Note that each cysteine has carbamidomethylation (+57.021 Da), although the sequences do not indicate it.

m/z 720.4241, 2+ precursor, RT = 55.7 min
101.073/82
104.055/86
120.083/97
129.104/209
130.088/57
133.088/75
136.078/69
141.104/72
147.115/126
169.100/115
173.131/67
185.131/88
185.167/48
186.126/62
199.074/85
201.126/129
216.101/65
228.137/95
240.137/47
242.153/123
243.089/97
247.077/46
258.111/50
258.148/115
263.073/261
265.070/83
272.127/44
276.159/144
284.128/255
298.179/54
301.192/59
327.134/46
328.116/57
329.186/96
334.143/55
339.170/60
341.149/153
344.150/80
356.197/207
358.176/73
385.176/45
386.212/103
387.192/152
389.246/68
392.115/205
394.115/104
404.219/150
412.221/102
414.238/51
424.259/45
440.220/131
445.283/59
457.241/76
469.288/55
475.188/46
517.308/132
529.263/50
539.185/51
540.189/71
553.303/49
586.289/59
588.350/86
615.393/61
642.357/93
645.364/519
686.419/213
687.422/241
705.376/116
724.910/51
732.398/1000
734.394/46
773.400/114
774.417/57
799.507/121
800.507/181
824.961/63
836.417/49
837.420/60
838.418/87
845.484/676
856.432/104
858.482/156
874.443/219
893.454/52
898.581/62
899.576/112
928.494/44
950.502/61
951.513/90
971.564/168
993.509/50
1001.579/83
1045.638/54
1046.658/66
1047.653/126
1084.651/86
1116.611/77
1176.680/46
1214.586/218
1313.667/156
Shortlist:
  LNQLLNEAVNLAK, 90%
Elemental formula: C63H110N18O20 | Calculated mass: 1438.8144 Da | Share of listed intensity explained: 13% | Bonds covered: 7 of 12 | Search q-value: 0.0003 | Protein match: Aromatic acid exporter family protein (RAK27_01040, A0AAW9JLG8) | Position in protein: 196-208 | Protein's organism: Carnobacterium maltaromaticum | Observed mass: 1438.834 Da | Order not shown by the fragments: L1-N2, N6-E7, A8-V9, N10-A12
Peak identities: 101.073 Imm-Q, 129.104 y1-H2O, 130.088 y1-NH3, 147.115 y1, 201.126 y2-NH3, 228.137 b2, 339.170 b3-NH3, 356.197 b3, 445.283 y4, 469.288 b4, 615.393 y6, 858.482 y8, 971.564 y9, 1084.651 y10
Another precursor seems to contribute: GKLDDLMTPADGVISGALQEK [z=3] - 186.126 b2, 276.159 y2, 404.219 y3, 414.238 b4, 517.308 y4, 642.357 b6, 645.364 y6, 732.398 y7, 773.400 b7, 845.484 y8, 874.443 b8, 1001.579 y10, 1116.611 y11, 1214.586 b12, 1313.667 b13

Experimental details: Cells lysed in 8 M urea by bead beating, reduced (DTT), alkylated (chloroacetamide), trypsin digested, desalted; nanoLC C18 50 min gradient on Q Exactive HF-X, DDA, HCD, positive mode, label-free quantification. Experimental condition: material: bacterial cells; medium: meat simulation medium; time: exponential growth phase. Cleavage enzyme: trypsin. MS/MS on Q Exactive HF-X, fragmentation by HCD.